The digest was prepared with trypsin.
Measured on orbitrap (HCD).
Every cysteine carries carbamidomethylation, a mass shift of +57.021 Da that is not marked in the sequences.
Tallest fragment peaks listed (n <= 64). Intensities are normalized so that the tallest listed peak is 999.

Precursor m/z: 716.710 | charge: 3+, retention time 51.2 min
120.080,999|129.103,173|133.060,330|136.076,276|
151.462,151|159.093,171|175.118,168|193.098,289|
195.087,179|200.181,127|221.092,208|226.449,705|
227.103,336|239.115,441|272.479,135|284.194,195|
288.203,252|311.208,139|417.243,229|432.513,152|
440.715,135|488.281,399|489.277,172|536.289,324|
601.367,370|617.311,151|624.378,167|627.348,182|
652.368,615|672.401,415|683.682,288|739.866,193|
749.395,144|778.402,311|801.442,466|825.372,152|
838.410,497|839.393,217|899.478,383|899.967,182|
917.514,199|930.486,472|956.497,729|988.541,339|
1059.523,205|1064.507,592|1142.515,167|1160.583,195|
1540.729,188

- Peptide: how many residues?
  It contains 21 residues.

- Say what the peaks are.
  y1 at 175.118 | y2 at 288.203 | y3 at 417.243 | y4 at 488.281 | y5 at 601.367 | y6 at 672.401 | y7 at 801.442 | y8 at 930.486 | y9 at 1059.523 | y10 at 1160.583 | b7 at 652.368 | b10 at 917.514 | b11 at 988.541 | y14-H2O 2+ at 739.866

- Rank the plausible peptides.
  #1 APGLAELPPAATEEEALAELR	almost certain, 99%

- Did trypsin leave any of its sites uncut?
  There are none.

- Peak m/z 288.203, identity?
  m/z 288.203 corresponds to y2, i.e. the last 2 residues (LR), charge 1+.